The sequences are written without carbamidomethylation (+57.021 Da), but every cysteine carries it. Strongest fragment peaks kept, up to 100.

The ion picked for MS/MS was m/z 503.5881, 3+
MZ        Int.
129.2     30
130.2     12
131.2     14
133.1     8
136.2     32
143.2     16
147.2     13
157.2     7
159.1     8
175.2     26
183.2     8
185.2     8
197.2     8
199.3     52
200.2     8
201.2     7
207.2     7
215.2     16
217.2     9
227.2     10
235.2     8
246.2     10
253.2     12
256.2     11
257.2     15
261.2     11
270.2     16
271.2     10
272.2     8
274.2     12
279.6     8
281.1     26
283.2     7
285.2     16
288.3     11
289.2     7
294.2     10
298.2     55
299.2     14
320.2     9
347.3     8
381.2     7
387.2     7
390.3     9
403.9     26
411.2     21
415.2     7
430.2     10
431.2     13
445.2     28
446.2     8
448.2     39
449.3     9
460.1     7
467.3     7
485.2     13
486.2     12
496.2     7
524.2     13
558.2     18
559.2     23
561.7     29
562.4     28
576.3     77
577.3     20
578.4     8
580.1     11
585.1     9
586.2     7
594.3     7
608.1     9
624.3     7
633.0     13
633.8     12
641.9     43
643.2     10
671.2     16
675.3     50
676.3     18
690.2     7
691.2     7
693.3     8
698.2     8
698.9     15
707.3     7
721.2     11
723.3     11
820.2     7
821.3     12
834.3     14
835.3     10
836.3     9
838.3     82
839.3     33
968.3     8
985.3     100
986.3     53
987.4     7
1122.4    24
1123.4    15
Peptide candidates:
* IICHFYVQCLR 99%
PTMs: only the fixed ones
Elemental formula: C68H105N19O16S2
Monoisotopic mass: 1507.7428 Da
Share of listed intensity explained: 52%
Cleavages seen: 10 of 10
Residues whose order the peaks leave open: none
Ion assignments: y1 175.2, y2 288.3, y3 448.2, y4 576.3, y5 675.3, y6 838.3, y7 985.3, y8 1122.4, y8++ 561.7, y9++ 641.9, y10++ 698.2, b2 227.2, b3 387.2, b4 524.2, b5 671.2, b6 834.3, b7++ 467.3, y2-H2O 270.2, y3-H2O 430.2, y3-NH3 431.2, y4-H2O 558.2, y4-NH3 559.2, a2 199.3, a4 496.2, Y immonium 136.2, y3 isotope 449.3, y4 isotope 577.3, y5 isotope 676.3, y6 isotope 839.3, y7 isotope 986.3, y8 isotope 1123.4

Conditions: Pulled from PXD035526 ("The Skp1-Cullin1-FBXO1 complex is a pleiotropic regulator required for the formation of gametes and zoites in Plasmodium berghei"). Sample organism: Plasmodium berghei anka. The sample: strain: ANKA; extract: anti-HA co-immunoprecipitation. Expect fragment mass errors of up to 0.5 m/z.